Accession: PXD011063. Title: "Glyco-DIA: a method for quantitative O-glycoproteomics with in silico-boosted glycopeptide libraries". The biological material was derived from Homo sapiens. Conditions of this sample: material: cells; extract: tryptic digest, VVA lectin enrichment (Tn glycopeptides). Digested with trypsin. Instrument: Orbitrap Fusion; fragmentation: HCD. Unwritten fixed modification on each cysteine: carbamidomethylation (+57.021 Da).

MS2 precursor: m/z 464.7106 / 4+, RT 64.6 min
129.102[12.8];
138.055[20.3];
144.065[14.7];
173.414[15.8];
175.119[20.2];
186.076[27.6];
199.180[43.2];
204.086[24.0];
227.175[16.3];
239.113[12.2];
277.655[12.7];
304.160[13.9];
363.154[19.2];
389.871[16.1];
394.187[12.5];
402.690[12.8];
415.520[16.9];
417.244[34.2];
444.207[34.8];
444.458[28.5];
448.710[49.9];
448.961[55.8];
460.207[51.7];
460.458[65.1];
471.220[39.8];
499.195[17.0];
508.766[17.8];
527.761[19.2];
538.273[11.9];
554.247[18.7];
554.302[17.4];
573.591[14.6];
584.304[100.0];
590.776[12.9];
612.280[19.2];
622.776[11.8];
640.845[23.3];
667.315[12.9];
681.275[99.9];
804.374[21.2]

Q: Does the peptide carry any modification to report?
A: Yes, list oxidation on M9.

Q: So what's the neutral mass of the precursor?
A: By the relation M = (m/z − 1.00728) × 4, M is 1854.813 Da.

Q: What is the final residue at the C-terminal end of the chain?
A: Arginine, symbol R.

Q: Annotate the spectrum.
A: {"prec-NH3++++": 460.458, "prec-CH4SO++++ iso1": 448.961, "prec-H2O++++": 460.207, "prec-CH4SO++++": 448.710, "y3": 417.244, "y1": 175.119, "b5": 612.280, "y8++": 554.247, "y4": 554.302, "b4": 499.195, "y9+++": 415.520, "y13+++": 573.591, "y2": 304.160, "y9-CH4SO++": 590.776, "y4++": 277.655, "b2": 239.113, "y9++": 622.776}

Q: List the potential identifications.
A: HTEMIHNYM(+15.99)EHLER, 99%

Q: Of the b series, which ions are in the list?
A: b2, b4 and b5.